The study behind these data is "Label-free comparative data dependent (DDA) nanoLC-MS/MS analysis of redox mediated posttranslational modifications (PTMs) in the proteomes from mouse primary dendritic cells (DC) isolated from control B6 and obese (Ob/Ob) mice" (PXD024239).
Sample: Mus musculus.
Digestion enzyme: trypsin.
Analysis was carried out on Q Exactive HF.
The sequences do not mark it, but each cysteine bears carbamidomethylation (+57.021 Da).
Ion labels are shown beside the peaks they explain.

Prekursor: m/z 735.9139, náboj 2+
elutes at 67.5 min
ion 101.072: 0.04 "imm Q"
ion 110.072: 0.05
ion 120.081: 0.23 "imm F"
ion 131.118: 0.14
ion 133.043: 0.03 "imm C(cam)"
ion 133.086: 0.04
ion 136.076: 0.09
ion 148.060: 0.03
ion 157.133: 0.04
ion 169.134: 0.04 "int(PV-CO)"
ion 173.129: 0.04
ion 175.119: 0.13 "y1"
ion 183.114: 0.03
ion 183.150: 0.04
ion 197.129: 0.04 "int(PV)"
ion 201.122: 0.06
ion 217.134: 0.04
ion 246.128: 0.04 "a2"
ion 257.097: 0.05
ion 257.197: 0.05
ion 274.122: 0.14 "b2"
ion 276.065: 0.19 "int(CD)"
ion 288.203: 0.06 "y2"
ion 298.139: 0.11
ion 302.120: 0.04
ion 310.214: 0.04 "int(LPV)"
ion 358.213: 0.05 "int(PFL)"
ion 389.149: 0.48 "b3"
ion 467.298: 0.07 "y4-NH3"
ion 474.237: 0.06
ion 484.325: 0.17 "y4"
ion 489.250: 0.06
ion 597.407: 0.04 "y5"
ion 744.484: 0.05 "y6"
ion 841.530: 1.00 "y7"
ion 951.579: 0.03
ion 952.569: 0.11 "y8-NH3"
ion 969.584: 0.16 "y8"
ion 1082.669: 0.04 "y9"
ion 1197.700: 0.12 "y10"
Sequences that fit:
- LCDIQPFLPVLR: 0.99
Modifications: only the fixed ones
Molecular formula: C68H111N17O17S
Precursor error: +4.6 ppm
Observed mass: 1469.813 Da
Stretches of unproven order: L1-C2, P9-V10